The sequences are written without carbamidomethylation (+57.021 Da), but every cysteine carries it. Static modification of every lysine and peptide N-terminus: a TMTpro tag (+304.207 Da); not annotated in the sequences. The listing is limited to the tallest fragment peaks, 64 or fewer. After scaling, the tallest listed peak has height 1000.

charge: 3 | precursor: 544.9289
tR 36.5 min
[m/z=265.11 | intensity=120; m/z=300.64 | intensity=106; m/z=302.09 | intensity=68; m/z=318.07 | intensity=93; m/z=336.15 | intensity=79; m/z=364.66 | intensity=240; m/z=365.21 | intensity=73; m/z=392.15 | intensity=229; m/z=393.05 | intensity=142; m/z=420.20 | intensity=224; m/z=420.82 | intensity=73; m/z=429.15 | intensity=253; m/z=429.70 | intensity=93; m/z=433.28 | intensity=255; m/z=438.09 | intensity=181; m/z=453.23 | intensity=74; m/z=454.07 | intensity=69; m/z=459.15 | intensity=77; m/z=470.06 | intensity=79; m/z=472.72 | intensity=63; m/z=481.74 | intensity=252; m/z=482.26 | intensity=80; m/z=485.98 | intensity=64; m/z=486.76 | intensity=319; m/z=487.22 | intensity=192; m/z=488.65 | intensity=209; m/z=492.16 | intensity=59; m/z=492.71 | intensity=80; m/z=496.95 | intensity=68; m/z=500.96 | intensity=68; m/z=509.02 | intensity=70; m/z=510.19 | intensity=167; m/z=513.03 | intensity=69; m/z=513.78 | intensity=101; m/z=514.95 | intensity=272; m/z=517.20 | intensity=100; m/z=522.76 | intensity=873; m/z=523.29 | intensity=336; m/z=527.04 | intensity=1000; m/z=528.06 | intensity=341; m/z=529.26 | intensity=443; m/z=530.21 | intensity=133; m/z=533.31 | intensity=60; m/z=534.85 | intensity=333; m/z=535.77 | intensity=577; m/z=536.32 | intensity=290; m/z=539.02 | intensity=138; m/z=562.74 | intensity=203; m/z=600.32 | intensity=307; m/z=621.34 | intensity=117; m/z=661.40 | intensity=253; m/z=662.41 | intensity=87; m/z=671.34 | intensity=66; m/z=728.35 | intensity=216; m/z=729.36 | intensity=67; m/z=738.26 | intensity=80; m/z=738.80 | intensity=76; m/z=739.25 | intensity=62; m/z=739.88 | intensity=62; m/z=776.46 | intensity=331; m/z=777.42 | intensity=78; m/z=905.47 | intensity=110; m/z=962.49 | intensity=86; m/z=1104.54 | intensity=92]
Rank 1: QLDDEGAAHCGR - 99%
Theoretical neutral mass: 1631.7647 Da
Matched intensity: 41%
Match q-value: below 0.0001
Protein's organism: Streptomyces formicae
Observed mass: 1631.765 Da
Order taken from the database: L2-D3, C10-R12
Peak identities: 529.26 y4, 776.46 b4, 486.76 y9++, 600.32 y5, 433.28 b1, 429.15 y8++, 661.40 b3, 481.74 b6++, 364.66 y7++, 392.15 y3, 420.20 y8-H2O++, 728.35 y7, 539.02 parent-H2O+++, 530.21 y4 M+1, 265.11 y4++, 621.34 b9++, 905.47 b5, 300.64 y5++, 517.20 b7++, 1104.54 b8, 662.41 b3 M+1, 962.49 b6, 336.15 y6++, 777.42 b4 M+1, 729.36 y7 M+1, 671.34 y6, 472.72 b6-H2O++

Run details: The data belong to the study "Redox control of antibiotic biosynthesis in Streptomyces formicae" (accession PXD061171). The sample was taken from Streptomyces formicae. Sample conditions: material: whole-cell biomass; medium: SFM agar; time: 5 days growth. The peptides result from digestion with trypsin. Tandem mass spectra were obtained on Orbitrap Eclipse by means of CID fragmentation. Expect fragment mass errors of up to 0.5 m/z.